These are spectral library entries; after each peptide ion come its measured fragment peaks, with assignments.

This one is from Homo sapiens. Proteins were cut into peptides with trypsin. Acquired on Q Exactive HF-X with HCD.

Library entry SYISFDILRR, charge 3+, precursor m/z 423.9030
89.060 2
101.071 2
104.840 2
110.071 4
112.087 5 R-NH3 immonium
120.081 14 F immonium
124.542 3
127.085 2
129.102 13
130.086 5
136.075 23 Y immonium
141.718 2
141.732 2
145.096 2
147.112 14
169.134 2
173.128 9 internal-IS-CO
175.119 22 y1
178.086 9
199.180 88 internal-IL-CO
201.123 9 internal-IS
207.113 8
209.355 2
217.137 4
221.128 2
223.107 100 a2
225.448 2
225.908 2
227.175 20 internal-IL
242.186 3
245.131 3
249.160 4
251.102 14 b2
258.839 2
258.897 2
260.196 25
279.197 24 y4 2+
336.713 2 y5 2+
342.203 2 internal-DIL
350.134 2 internal-SFD
352.356 2
360.158 25
375.225 8
410.244 6 y6 2+
420.254 3
445.246 4 y7-NH3 2+
453.761 52 y7 2+
473.241 4
501.296 6 y8-H2O 2+
506.268 9
508.550 3
510.302 72 y8 2+
536.798 5
540.360 2 y4-NH3
591.835 5 y9 2+
619.348 54
627.539 2
630.378 2
655.391 4 y5-NH3
732.424 11
802.457 4 y6-NH3
889.481 5 y7-NH3
1034.906 2
1035.362 2
How sure: near certain

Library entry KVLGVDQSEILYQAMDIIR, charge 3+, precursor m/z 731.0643
169.134 6
173.129 8
175.119 36 y1
181.097 14
185.166 6
197.129 7
199.181 19 internal-IL-CO
201.124 9
215.103 6 internal-VD
215.140 6
216.099 6 internal-QS
217.083 7 internal-SE
227.176 14 internal-IL
244.094 7 internal-DQ
249.159 14
285.121 6
288.203 19 y2
292.130 24 internal-YQ
328.188 12
341.256 7 b3
401.288 27 y3
405.221 6
414.725 12 y7-H2O 2+
469.752 5 b9-H2O 2+
478.759 6 b9 2+
485.288 5
486.281 5
497.345 15 b5
516.316 24 y4
545.314 6
612.378 5 b6
647.356 48 y5
649.381 6
670.390 9
676.352 7
718.392 100 y6
729.343 6
740.435 7 b7
775.422 8
776.414 7
778.434 5
827.463 6 b8
828.438 12 y7-H2O
829.428 26 y7-NH3
842.431 6
846.450 71 y7
906.481 5
938.506 8
944.522 5
956.508 63 b9
971.542 26
974.488 6
1009.514 86 y8
1020.542 14
1021.532 6
1041.595 9 a10
1051.598 5
1069.591 60 b10
1122.599 28 y9
1133.610 7
1182.673 37 b11
1235.681 8 y10
1345.735 5 b12
1780.470 8
How sure: near certain

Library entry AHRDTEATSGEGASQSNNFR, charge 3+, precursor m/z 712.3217
156.556 11
156.609 10
175.119 21 y1
187.072 12
209.103 8 b2
216.098 14 internal-GAS
220.756 8
220.779 20
225.483 8
225.810 8
258.826 8
259.338 7
300.220 9
315.192 82
386.226 10
391.179 13 b7 2+
441.705 10 b8 2+
464.223 9
467.210 12
476.215 12 b9-H2O 2+
478.256 37
487.238 13
504.723 19 b10-H2O 2+
507.471 8
513.728 13 b10 2+
538.236 18
549.289 20
550.291 42
556.246 21
569.254 9 b11-H2O 2+
572.304 12
573.313 100
578.255 14 b11 2+
579.823 8
593.283 43
598.774 9
606.763 29 b12 2+
634.352 8
637.307 42 y5
642.272 11 b13 2+
646.321 10
648.294 20
655.328 10
675.338 11
678.341 28
679.354 60
679.821 8
690.355 9
694.334 23
695.316 12
703.335 8
704.313 15 y14-H2O 2+
710.318 10 b6
765.355 26 y6
781.350 20 b7
852.398 44 y7
882.399 12 b8
923.427 13 y8
980.458 37 y9
981.448 18
1035.319 9
1155.496 8 b11
1166.513 13 y11
1882.189 38
How sure: near certain